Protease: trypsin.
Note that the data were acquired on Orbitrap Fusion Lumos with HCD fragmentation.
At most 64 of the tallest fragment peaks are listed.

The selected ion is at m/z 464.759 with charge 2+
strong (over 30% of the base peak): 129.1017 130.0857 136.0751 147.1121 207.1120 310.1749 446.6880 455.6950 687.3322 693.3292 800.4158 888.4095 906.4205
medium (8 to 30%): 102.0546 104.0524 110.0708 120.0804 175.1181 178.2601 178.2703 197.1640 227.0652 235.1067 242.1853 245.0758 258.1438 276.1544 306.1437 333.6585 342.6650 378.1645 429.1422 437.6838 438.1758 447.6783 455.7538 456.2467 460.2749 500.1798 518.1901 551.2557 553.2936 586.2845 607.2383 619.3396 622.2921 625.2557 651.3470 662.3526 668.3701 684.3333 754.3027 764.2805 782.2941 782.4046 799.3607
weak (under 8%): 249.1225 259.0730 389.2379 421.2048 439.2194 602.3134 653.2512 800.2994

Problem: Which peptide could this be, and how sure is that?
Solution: KLTFEYK (0.99)

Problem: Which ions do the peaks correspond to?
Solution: 102.0546 is E immonium; 120.0804 is F immonium; 129.1017 is y1-18; 130.0857 is y1-17; 136.0751 is Y immonium; 147.1121 is y1; 242.1853 is b2; 310.1749 is y2; 378.1645 is internal TFE; 421.2048 is y3-18; 439.2194 is y3; 455.7538 is precursor-18(2+); 456.2467 is precursor-17(2+); 586.2845 is y4; 602.3134 is b5-17; 619.3396 is b5; 687.3322 is y5; 782.4046 is b6; 800.4158 is y6

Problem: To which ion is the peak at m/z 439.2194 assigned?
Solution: At m/z 439.2194 the ion is y3, which denotes the last 3 residues (EYK), charge 1+.

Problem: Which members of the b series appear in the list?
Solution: b2, b5 and b6.

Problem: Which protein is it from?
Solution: Serine/threonine-protein phosphatase 2A activator (PTPA, A0A2I3MKZ4, Papio anubis), residues 91 to 97; it is shared, with other genes numbering 1.

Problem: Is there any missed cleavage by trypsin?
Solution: 1 in total, after K1.